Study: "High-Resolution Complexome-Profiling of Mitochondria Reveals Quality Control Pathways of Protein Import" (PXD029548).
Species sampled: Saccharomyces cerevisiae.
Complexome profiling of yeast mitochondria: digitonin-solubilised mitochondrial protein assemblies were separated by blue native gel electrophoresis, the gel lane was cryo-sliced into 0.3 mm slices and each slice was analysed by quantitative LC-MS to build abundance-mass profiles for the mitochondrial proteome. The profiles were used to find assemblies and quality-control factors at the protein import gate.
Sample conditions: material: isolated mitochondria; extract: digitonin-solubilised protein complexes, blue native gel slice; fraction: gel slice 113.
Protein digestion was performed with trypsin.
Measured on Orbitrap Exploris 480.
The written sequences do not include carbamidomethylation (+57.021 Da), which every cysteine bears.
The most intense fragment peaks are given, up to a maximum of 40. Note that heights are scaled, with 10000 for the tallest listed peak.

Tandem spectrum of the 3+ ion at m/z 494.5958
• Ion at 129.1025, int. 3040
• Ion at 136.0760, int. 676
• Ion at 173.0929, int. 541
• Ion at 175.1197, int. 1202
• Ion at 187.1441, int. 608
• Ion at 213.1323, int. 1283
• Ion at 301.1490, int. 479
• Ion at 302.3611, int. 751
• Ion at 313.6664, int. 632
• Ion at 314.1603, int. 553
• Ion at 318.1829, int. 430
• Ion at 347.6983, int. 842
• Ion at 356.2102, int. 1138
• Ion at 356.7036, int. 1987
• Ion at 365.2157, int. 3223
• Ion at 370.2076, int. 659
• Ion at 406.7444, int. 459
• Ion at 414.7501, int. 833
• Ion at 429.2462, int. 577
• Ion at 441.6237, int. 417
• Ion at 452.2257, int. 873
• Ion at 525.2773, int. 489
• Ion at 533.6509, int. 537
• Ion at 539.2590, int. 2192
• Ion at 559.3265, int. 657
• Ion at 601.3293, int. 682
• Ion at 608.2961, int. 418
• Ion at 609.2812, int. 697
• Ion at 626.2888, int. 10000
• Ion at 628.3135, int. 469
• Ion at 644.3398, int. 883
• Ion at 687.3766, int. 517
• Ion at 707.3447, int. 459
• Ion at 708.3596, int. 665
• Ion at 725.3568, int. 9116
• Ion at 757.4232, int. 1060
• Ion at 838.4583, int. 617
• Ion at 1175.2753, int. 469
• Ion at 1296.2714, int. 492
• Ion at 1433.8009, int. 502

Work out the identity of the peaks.
175.1197 -> y(1), 452.2257 -> y(3), 539.2590 -> y(4), 626.2888 -> y(5), 725.3568 -> y(6), 301.1490 -> b(3), 429.2462 -> b(4), 644.3398 -> b(6), 757.4232 -> b(7), 707.3447 -> y(6)-H2O, 525.2773 -> b(5)-H2O, 313.6664 -> b(6)-H2O++, 314.1603 -> b(6)-NH3++, 370.2076 -> b(7)-H2O++, 136.0760 -> imm Y

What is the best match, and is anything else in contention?
KGDKNTIVSSYNR (0.99)